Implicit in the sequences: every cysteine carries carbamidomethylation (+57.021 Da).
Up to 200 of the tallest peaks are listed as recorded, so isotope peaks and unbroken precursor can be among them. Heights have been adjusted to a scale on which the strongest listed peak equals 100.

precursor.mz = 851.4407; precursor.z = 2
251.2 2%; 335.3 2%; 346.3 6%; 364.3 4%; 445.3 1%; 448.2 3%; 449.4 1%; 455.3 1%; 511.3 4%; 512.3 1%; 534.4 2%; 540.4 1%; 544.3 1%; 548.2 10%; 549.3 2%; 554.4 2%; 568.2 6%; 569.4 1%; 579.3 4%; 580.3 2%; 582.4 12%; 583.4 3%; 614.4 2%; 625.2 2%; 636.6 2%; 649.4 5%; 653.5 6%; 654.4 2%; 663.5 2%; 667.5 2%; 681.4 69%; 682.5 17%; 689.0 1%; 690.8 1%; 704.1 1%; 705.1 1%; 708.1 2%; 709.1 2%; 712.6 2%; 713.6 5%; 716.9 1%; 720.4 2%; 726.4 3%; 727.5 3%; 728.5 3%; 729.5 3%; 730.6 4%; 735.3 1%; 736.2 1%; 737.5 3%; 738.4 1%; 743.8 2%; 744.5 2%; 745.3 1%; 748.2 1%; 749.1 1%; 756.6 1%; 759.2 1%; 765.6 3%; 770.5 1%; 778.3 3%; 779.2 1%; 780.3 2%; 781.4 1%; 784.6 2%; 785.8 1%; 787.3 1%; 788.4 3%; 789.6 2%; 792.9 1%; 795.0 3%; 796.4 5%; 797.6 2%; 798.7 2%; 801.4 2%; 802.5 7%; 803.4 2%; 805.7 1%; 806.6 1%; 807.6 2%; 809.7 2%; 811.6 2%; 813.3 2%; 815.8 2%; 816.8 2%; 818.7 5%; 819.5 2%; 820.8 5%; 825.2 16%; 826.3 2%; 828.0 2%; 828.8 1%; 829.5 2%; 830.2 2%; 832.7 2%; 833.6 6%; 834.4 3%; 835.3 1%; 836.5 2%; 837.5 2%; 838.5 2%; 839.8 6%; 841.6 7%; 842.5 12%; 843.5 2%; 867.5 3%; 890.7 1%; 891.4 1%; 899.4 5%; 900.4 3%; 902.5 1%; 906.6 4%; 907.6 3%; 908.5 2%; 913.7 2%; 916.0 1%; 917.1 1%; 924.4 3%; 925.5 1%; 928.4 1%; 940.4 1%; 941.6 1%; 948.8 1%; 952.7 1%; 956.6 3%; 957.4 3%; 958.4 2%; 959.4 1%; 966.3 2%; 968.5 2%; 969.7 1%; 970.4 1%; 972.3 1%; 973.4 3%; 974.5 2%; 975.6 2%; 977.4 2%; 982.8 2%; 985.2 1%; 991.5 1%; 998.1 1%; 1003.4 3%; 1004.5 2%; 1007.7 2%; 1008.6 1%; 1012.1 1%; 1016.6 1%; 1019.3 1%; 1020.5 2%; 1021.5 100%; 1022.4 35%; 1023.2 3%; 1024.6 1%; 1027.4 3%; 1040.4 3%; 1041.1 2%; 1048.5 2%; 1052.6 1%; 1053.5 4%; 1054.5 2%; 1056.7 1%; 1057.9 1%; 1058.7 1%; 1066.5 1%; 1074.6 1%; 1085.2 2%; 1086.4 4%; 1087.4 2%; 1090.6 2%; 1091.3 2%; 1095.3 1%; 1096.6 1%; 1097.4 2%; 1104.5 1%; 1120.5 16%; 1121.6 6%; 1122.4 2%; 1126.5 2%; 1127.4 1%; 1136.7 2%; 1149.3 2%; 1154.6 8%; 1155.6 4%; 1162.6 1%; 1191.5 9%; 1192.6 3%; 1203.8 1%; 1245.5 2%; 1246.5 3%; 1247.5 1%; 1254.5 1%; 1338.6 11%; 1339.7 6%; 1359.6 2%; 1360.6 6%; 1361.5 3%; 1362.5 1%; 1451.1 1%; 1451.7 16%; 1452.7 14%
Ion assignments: y5 at 548.2, y6 at 649.4, y7 at 796.4, y9 at 924.4, y10 at 1021.5, y11 at 1120.5, y12 at 1191.5, y13 at 1338.6, y14 at 1451.7, b3 at 364.3, b4 at 511.3, b5 at 582.4, b6 at 681.4, b9 at 906.6, b10 at 1053.5, b11 at 1154.6, y10-H2O at 1003.4, a6 at 653.5, p-H2O(2+) at 842.5, b4 isotope at 512.3, y5 isotope at 549.3, b5 isotope at 583.4, b6 isotope at 682.5, y7 isotope at 797.6, b9 isotope at 907.6, y9 isotope at 925.5, y10 isotope at 1022.4, b10 isotope at 1054.5, y11 isotope at 1121.6, b11 isotope at 1155.6, y12 isotope at 1192.6, y13 isotope at 1339.7, y14 isotope at 1452.7
Proposed sequence: HIIFAVPGAFTPGCSK
ID confidence: 99%
Modifications: only the fixed ones
Monoisotopic mass: 1700.8708 Da
Precursor mass error: -2.3 ppm
Cleavages seen: 9 of 15
From protein: Peroxiredoxin-5 (CGI_10027917, K1R7F8)

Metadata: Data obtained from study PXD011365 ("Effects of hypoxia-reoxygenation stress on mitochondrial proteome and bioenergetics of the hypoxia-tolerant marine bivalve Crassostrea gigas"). Sample source (organism): Magallana gigas. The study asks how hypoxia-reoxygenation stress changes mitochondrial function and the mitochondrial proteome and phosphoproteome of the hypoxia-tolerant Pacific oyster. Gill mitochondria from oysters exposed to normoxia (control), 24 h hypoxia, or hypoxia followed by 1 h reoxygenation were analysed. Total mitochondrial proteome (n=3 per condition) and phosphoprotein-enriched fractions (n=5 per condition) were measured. The sample was digested using trypsin. Fragment tolerance: 0.5 m/z.